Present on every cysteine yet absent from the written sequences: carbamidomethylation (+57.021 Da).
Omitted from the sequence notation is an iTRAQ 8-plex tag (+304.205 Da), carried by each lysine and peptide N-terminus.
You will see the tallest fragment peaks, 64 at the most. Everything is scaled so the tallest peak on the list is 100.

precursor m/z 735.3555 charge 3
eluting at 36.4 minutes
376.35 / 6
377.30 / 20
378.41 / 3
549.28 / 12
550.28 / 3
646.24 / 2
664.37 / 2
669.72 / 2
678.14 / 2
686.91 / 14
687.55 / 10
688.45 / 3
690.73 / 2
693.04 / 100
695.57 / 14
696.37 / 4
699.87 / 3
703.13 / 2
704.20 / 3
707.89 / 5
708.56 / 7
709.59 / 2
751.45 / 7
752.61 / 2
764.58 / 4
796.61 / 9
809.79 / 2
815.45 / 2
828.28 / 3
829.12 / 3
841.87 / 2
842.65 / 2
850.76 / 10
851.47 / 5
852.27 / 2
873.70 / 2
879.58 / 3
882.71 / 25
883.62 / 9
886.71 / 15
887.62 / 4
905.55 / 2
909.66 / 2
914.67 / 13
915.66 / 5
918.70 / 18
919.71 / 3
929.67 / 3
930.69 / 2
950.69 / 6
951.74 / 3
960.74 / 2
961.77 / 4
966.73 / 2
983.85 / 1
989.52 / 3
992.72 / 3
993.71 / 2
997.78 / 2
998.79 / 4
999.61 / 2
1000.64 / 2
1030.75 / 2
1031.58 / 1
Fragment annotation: 377.30 is y3 +TTR | 549.28 is y5 +GD | 376.35 is b1 +A | 751.45 is b4 +M(+15.99)LD | 879.58 is b5 +Q | 992.72 is b6 +L | 693.04 is b10²⁺ | 914.67 is b14²⁺ | 378.41 is y3 13C | 550.28 is y5 13C | 752.61 is b4 13C | 993.71 is b6 13C
Likeliest peptide: AM(+15.99)LDQLM(+15.99)GTSRDGDTTR, 90%
Mods: oxidation on M2 and oxidation on M7
Precursor mass error: -3.1 ppm
Intensity explained: 41%
Backbone bonds with an ion: 7 of 16
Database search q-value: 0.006
From protein: RNA-binding protein Luc7-like (Luc7l2, B2RYP6)
Residues: 9-25
Order not fixed by the main ion series: M2-D4, M7-S10, R11-D12, G13-D14, T15-R17

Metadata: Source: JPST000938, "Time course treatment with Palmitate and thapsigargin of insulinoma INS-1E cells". The sample originates from Rattus rattus. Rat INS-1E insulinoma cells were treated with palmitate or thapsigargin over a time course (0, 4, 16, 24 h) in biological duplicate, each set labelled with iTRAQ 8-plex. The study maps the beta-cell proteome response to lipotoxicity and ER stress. Experimental condition: material: INS-1E insulinoma cells; strain: INS-1E. Digest: trypsin. These are CID spectra acquired on LTQ Orbitrap Velos. Low-resolution MS/MS; allow 0.5 m/z on fragment masses.